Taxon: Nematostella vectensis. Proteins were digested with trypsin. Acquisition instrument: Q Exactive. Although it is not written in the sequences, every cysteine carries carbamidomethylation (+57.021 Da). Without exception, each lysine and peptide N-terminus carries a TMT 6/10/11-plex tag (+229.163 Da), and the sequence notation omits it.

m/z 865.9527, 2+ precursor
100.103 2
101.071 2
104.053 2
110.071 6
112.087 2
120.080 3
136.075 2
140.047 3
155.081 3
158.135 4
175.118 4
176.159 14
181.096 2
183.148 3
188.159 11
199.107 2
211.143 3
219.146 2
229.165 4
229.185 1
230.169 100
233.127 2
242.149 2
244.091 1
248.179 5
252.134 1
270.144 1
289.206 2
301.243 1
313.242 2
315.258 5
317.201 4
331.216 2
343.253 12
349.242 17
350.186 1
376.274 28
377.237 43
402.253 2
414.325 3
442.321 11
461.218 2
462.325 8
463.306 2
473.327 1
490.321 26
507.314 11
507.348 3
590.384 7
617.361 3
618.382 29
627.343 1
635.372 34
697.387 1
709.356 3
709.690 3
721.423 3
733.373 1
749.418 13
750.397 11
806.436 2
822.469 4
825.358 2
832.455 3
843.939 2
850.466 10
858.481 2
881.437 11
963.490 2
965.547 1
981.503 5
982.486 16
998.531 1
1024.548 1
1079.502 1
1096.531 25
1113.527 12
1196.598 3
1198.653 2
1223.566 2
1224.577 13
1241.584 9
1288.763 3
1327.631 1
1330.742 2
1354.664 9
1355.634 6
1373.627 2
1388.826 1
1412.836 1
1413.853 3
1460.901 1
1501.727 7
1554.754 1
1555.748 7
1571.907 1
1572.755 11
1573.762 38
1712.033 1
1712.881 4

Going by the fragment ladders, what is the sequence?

Since the precursor at m/z 865.9527 has charge 2+, its neutral mass is 1729.891 Da.

With water plus a proton (19.018) as the starting point, the y ladder from the C-terminus reads:
y1 376.274: +357.256 = K(+229.16)
y2 507.314: +131.040 = M
y3 635.372: +128.058 = Q
y4 750.397: +115.025 = D
y5 881.437: +131.040 = M
y6 982.486: +101.049 = T
y7 1113.527: +131.041 = M
y8 1241.584: +128.057 = Q
y9 1354.664: +113.080 = L/I
From the last y ion to the intact peptide (MH+): 376.23 = F with the terminal +229.16

Take a proton (1.007) as the start and read the b series from the N-terminus:
b1 377.237: +376.230 = F with the terminal +229.16
b2 490.321: +113.084 = L/I
b3 618.382: +128.061 = Q
b4 749.418: +131.036 = M
b5 850.466: +101.048 = T
b6 981.503: +131.037 = M
b7 1096.531: +115.028 = D
b9 1355.634: +259.103 = maybe C(+57.02) + V, or M + Q; order not shown
Subtracting water and the last b ion from MH+: 357.25 = K(+229.16)

The matched peptide is FLQMTMDQMK, calculated mass 1729.897 Da. The ladders do not distinguish L from I.

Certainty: 0.99
Annotated peaks:
376.274: y1
507.314: y2
635.372: y3
750.397: y4
881.437: y5
982.486: y6
1113.527: y7
1241.584: y8
1354.664: y9
377.237: b1
490.321: b2
618.382: b3
749.418: b4
850.466: b5
981.503: b6
1096.531: b7
1355.634: b9
617.361: y3-H2O
733.373: y4-NH3
1223.566: y8-H2O
832.455: b5-H2O
963.490: b6-H2O
1079.502: b7-NH3
349.242: a1
462.325: a2
590.384: a3
721.423: a4
822.469: a5
1327.631: a9
242.149: internal-LQ
244.091: internal-DQ
101.071: Imm-Q
104.053: Imm-M
120.080: Imm-F
230.169: tag ion